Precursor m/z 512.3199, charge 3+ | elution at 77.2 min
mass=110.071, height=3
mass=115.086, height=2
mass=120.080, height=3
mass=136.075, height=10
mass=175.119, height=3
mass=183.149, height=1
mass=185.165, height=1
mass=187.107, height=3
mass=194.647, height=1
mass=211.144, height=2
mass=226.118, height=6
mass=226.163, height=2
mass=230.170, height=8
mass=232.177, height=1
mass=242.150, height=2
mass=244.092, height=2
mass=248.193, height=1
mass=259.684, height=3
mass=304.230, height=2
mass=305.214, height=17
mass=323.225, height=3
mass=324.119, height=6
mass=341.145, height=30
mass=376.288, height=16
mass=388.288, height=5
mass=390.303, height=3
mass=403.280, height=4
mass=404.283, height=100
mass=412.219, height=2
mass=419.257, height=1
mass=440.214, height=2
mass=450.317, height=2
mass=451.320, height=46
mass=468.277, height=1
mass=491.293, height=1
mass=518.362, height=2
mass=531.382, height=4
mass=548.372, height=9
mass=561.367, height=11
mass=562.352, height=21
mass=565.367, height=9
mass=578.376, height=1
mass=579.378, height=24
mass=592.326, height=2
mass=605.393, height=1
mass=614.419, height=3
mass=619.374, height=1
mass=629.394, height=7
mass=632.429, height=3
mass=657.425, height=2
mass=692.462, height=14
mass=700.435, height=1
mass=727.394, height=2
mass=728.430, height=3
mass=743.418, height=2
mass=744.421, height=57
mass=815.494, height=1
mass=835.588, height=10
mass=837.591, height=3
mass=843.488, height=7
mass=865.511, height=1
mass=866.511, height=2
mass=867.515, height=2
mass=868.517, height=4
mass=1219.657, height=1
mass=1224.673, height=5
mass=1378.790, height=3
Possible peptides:
1) (+304.21)-VPQDVLQK(+304.21) | 0.99
Chemical formula: C57[13C]14H121N13[15N]4O19
Calculated mass: 1533.9376 Da
Mass error: +0.2 ppm
Bonds covered: 6 of 7
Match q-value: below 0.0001
Source protein: Selenide, water dikinase 1 (Sephs1, Q8BH69)
Taxon: Mus musculus
Fragment annotation: 451.32 y1, 226.16 y1^2+, 579.38 y2, 692.46 y3, 404.28 b1, 629.39 b3, 744.42 b4, 843.49 b5, 561.37 y2-H2O, 562.35 y2-NH3, 727.39 b4-NH3, 376.29 a1, 815.49 a5, 226.12 int. PQ, 242.15 int. LQ, 244.09 int. QD, 341.15 int. PQD, 440.21 int. PQDV, 305.21 tag ion

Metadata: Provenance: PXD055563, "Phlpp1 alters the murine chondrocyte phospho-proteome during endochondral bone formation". The specimen is from Mus musculus. Experimental condition: material: chondrocytes; extract: total protein (unenriched); fraction: 09. Protein digestion was performed with trypsin. Analysis was carried out on Orbitrap Fusion Lumos.